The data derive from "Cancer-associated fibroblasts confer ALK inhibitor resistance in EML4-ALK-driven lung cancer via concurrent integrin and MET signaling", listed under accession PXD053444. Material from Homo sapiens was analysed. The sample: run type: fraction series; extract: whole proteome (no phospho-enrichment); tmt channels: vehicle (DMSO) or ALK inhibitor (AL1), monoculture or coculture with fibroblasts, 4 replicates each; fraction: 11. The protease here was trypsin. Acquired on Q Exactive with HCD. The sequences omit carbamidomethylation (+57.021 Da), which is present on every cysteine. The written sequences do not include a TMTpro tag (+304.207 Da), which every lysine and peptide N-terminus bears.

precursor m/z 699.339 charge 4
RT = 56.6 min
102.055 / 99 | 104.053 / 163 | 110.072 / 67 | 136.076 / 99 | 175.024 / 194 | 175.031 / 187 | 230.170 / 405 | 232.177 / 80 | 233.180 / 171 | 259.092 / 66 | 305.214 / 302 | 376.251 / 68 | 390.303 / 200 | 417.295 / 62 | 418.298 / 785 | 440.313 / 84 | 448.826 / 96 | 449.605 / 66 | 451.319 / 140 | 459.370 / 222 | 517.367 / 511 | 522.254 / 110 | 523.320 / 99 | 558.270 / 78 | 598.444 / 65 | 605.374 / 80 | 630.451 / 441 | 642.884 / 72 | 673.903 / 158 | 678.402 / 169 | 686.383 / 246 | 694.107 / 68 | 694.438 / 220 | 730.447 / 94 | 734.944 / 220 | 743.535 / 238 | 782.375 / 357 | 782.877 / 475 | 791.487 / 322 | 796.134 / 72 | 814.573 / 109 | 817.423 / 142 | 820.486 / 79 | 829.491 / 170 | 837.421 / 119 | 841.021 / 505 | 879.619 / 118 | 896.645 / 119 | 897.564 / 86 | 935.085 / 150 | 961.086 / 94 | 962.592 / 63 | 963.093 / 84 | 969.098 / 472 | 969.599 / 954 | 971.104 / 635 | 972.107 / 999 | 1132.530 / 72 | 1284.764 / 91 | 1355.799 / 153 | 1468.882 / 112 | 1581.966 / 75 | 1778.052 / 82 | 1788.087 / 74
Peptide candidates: {"AFYMEEGVPYCERDYEK": 0.90}
Modified residues: only the fixed ones; Elemental formula: C113[13C]14H186N24[15N]4O38S2; Theoretical neutral mass: 2793.3275 Da; Bond coverage: 7 of 16; Species: Homo sapiens
Fragment ions:
y9(2+)+i 782.877
y9(2+) 782.375
tag ion 305.214
b3 686.383
imm M 104.053
b4 817.423
y1 451.319
imm E 102.055
imm Y 136.076
b2 523.320
b7 1132.530
b1 376.251